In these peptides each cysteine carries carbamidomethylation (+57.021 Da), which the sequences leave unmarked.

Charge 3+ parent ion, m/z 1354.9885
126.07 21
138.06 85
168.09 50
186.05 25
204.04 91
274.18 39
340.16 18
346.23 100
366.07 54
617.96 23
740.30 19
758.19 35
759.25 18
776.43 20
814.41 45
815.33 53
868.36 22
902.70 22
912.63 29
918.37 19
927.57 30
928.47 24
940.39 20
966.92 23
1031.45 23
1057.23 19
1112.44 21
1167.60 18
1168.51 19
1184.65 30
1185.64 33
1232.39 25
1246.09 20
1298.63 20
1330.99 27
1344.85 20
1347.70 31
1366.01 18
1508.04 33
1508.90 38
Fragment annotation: 168.09 (y2^2), 814.41 (y7), 274.18 (y4^2), 758.19 (b9-18), 1508.04 (y26^2), 1347.70 (y12), 1184.65 (y11), 927.57 (y8), 1330.99 (y23^2), 1031.45 (b11-18), 918.37 (b10-18), 740.30 (y6-17), 759.25 (b9-18 13C), 1366.01 (y24^2), 1167.60 (y21^2 or y11-17)
Possible peptides:
1. SGAGTEDSACIPWAYYSTVDQ[Deamidated]VKDLYSGLIGPLIVCR	0.55
2. SGAGTEDSACIPWAYYSTVDQVKDLYSGLIGPLIVCR[Deamidated]	0.10
3. anything else	0.35
The fragments leave the site open.
Neutral mass: 4061.944 Da

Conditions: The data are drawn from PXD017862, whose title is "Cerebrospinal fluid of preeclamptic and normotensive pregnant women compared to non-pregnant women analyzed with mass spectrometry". In terms of species, the sample is from Homo sapiens. The sample: material: cerebrospinal fluid. The proteins underwent trypsin digestion. Instrument and fragmentation method: Orbitrap Fusion Lumos, HCD. Fragment m/z values are accurate only to about 0.5.